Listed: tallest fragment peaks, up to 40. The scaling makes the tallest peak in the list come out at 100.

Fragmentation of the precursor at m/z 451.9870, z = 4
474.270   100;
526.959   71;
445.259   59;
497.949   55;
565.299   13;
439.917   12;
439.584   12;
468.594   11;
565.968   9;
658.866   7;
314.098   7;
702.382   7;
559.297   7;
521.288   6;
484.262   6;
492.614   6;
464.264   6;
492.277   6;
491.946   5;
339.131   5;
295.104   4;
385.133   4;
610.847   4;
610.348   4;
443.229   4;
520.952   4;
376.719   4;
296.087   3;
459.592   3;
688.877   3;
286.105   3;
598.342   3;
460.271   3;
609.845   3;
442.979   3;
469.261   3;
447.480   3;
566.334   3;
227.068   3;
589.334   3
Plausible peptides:
1. [Gln->pyro-Glu]-QDSASPIRNTHRGQVR | fairly high
Precursor error: +5.6 ppm; Matched intensity: 76%; Cleavages seen: 7 of 15; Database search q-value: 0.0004; Taxon: Mus musculus
Fragment annotation:
y6++	376.719
y8++	484.262
y11+++	445.259
y12+++	474.270
y13+++	497.949
y14+++	526.959
y15+++	565.299
b2	227.068
b3	314.098
b4	385.133
y5-NH3	598.342
y10-H2O++	609.845
y10-NH3++	610.348
y11-NH3++	658.866
y12-NH3++	702.382
b3-H2O	296.087
a3	286.105
prec-H2O++++	447.480
y10-NH3++ isotope	610.847

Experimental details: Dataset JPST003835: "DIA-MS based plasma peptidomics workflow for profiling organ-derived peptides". The analysed material came from Mus musculus. Recorded for this sample: material: liver; extract: endogenous peptide extract. Which protease was used? None; the peptides were measured undigested. What were the spectra measured on? timsTOF HT.